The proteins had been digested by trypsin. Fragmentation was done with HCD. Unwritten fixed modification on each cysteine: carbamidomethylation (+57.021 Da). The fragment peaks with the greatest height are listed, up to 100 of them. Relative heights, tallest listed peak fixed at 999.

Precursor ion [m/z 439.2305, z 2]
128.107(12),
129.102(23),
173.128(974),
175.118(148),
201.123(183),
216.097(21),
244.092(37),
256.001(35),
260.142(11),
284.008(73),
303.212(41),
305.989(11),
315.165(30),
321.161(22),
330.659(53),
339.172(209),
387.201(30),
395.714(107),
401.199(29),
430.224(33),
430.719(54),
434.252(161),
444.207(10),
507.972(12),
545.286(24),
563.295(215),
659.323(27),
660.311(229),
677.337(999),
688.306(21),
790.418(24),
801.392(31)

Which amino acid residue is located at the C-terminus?
R, arginine.

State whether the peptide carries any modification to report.
None.

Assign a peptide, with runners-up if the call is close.
SLNEMKR
ID confidence: 98%

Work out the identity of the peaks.
175.118 y1 +R, 303.212 y2 +K, 434.252 y3 +M, 563.295 y4 +E, 677.337 y5 +N, 339.172 y5^2, 790.418 y6 +L, 395.714 y6^2, 201.123 b2 +SL, 315.165 b3 +N, 444.207 b4 +E, 545.286 y4-H2O, 659.323 y5-H2O, 660.311 y5-NH3, 330.659 y5-NH3^2, 387.201 y6-NH3^2, 173.128 a2, 430.224 p-H2O^2, 430.719 p-NH3^2, 216.097 int NE-CO, 244.092 int NE, 260.142 int MK

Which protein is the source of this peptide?
Polyunsaturated fatty acid lipoxygenase ALOX15B (ALOX15B, O15296), residues 209 to 215; it is shared, with other genes numbering 1.

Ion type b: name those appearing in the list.
b2, b3 and b4.

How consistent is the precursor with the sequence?
The calculated m/z equals 439.2316; accordingly, the error equals -2.6 ppm.

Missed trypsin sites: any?
1 skipped, after K6.